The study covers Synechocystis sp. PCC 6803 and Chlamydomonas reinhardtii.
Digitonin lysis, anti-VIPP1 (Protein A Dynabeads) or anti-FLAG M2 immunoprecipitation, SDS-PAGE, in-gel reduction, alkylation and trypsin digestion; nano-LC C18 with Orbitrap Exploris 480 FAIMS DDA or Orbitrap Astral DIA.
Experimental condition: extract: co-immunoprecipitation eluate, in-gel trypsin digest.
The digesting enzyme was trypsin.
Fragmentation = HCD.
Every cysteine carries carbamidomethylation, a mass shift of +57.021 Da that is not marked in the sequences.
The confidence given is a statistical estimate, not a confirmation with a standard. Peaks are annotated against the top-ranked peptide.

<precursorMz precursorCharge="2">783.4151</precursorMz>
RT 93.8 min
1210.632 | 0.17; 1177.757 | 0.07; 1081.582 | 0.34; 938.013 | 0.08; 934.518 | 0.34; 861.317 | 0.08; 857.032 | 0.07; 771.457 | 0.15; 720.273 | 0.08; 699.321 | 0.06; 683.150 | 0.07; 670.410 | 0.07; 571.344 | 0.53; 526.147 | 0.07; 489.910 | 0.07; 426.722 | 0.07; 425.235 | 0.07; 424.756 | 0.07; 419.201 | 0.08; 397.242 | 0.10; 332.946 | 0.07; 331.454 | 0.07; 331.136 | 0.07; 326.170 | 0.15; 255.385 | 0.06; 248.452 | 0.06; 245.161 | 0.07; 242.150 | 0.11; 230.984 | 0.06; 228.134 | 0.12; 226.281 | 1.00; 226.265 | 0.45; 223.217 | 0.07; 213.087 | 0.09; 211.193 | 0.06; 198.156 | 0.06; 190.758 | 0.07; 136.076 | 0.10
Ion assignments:
571.34  y5
1081.58  y9
934.52  y8
1210.63  y10
771.46  y7
326.17  internal-PDI
228.13  b3
136.08  immonium Y
670.41  y6
425.24  internal-VPDI
Best candidate: GGLQEFYTVPDIVK
Confidence: 99%
Calculated monoisotopic mass: 1564.8137 Da
Error: +1.2 ppm
Matched intensity: 38%
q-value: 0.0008
Source protein: Eukaryotic translation initiation factor 3 subunit L (CHLRE_17g697450v5, A0A2K3CNQ0)
Location: 2-15
Taxon: Chlamydomonas reinhardtii
Precursor neutral mass: 1564.816 Da